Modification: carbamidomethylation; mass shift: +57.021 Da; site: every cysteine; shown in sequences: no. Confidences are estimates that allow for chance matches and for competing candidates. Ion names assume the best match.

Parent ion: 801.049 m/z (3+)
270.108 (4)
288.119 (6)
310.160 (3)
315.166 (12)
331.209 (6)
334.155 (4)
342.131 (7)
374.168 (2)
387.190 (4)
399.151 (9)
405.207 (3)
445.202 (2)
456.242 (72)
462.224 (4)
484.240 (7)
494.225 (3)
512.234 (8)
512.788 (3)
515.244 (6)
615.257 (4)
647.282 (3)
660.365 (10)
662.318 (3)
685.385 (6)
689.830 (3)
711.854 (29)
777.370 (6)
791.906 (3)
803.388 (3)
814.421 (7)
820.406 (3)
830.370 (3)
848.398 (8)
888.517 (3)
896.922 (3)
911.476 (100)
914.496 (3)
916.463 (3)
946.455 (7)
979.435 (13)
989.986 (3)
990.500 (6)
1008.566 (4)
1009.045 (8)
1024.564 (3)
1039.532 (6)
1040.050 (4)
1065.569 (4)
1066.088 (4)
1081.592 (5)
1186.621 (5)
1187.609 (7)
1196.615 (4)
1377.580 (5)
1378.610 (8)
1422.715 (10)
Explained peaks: y3 at 331.21; y4 at 685.39; y5 at 814.42; y6 at 911.48; y6++ at 456.24; y7 at 1024.56; y7++ at 512.79; y8 at 1081.59; y9 at 1196.62; y11 at 1422.72; y11++ at 711.85; y12++ at 777.37; b3 at 288.12; b4 at 387.19; b5 at 515.24; b6 at 662.32; b7 at 848.40; b8 at 979.44; b12 at 1377.58; b3-H2O at 270.11; b7-H2O at 830.37; internal FW at 334.16; internal PED at 342.13; internal PEDG at 399.15; internal PEDGL at 512.23
Best hit: ASEVQFWMPEDGLPEK(bio)VGR
Chance of being right: 0.90
Mods: biotinylation on K16; Molecular formula: C107H161N27O32S2; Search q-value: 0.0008; Precursor neutral mass: 2400.125 Da; Residues the ladder does not order: A1-E3, P9-E10, V17-R19

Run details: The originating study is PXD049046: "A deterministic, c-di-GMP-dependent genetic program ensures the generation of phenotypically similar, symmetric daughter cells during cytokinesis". The biological source of the sample is Myxococcus xanthus. Experimental condition: material: cells; treatment: biotin 100 µM and cephalexin 35 µg/ml; time: 4 h; medium: 1% CTT liquid medium; extract: streptavidin enrichment of biotinylated proteins, on-bead tryptic digest. Enzyme used for proteolysis: trypsin. Which instrument and fragmentation? Orbitrap Exploris 480 and HCD.